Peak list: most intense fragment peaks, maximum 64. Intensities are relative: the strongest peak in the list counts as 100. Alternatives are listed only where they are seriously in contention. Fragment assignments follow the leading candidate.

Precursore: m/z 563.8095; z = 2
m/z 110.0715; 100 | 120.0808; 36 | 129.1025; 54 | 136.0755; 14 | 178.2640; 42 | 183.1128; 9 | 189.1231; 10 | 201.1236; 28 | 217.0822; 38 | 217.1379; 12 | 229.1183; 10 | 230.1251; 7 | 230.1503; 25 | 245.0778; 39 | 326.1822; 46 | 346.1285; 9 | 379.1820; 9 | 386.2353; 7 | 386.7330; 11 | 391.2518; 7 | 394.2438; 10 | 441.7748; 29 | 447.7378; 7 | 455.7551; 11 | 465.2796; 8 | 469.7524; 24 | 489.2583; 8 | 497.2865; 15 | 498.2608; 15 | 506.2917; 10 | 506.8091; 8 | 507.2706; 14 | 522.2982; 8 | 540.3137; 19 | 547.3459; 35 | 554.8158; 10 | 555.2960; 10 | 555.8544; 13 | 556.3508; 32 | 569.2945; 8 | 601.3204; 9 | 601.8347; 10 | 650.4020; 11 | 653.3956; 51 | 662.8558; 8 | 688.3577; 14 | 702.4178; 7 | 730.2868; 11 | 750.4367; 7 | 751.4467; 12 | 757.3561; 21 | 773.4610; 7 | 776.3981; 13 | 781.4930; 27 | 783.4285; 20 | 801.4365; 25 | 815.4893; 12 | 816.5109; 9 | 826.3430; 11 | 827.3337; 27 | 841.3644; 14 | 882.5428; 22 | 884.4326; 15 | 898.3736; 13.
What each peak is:
- 110.0715: Imm-H
- 189.1231: y2
- 217.0822: a2
- 230.1503: int(TK)
- 245.0778: b2
- 326.1822: y3
- 346.1285: b3
- 391.2518: y7^2+
- 441.7748: y8^2+
- 465.2796: int(LTLH)
- 469.7524: b8^2+
- 489.2583: b9-H2O^2+
- 497.2865: y9-H2O^2+
- 498.2608: b9^2+
- 506.2917: y9^2+
- 522.2982: y5-H2O
- 540.3137: y5
- 555.2960: parent-NH3^2+
- 569.2945: b5-H2O
- 653.3956: y6
- 688.3577: b6
- 781.4930: y7
- 783.4285: b7-H2O
- 801.4365: b7
- 882.5428: y8
Hits:
1) DETKLTLHGL - 0.99
Molecular formula: C49H83N13O17
Calculated monoisotopic mass: 1125.6030 Da
Mass error: +1.3 ppm
Matched intensity: 49%
Bond coverage: 9 of 9
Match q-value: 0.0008

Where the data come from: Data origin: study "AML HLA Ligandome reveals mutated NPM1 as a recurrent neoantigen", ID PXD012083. In terms of species, the sample is from Homo sapiens. The study profiles HLA class I and class II (HLA-DR) ligandomes of primary acute myeloid leukemia tumor samples and two AML cell lines to look for endogenous neoantigens from recurrent shared mutations such as NPM1. Thirteen patient PBMC samples were each measured three times with complementary acquisition methods on an Orbitrap Elite, and the cell lines were measured on a Fusion Lumos. Keep in mind that nobody digested this sample with a protease before measuring it. Fragmentation = HCD.